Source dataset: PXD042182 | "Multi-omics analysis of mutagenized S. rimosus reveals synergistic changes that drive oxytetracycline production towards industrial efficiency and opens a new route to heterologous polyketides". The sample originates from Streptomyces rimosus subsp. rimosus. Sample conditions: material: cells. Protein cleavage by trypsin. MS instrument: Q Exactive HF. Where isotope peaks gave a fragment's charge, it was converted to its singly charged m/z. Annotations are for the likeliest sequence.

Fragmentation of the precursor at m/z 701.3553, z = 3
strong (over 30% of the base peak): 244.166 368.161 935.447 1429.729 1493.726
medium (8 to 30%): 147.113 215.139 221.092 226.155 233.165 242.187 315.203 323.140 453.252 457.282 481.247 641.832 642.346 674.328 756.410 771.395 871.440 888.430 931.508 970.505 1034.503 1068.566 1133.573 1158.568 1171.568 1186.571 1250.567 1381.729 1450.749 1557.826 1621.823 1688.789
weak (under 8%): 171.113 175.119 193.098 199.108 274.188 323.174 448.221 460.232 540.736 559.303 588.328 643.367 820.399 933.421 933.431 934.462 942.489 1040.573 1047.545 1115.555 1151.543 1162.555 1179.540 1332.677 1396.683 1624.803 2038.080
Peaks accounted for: y1 +K at 147.113, y2 +P at 244.166, y3 +A at 315.203, y9 at 1034.503, y10 +H at 1171.568, y12 +PQ at 1396.683, y13 +P at 1493.726, y14 +K at 1621.823, b2 +YG at 221.092, b3 +F at 368.161, b4 +I at 481.247, b8 at 931.508, b9 +H at 1068.566, b11++ +VD at 641.832, b12 +V at 1381.729, b14 +C(+57.02)M(+15.99) at 1688.789, y2-H2O at 226.155, y7-CH4SO at 756.410, y8-CH4SO at 871.440, y9-CH4SO at 970.505, y12-CH4SO at 1332.677, y13-CH4SO at 1429.729, y14-CH4SO at 1557.826, b14-CH4SO at 1624.803, a2 at 193.098, a4 at 453.252, a9 at 1040.573, int VA at 171.113, int IK at 242.187, int PPQ at 323.174, int PPQH at 460.232, int PPQHV at 559.303, int PPQHVD at 674.328
Peptide matches:
- YGFIKPPQHVDVC(+57.02)M(+15.99)VAPK, high, 99%
Mods: carbamidomethylation on C13 and oxidation on M14
Formula: C96H148N24O25S2
Calculated mass: 2101.0489 Da
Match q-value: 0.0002
Measured neutral mass: 2101.044 Da
Order not fixed by the main ion series: Y1-G2, P7-Q8, V10-D11, C13-M14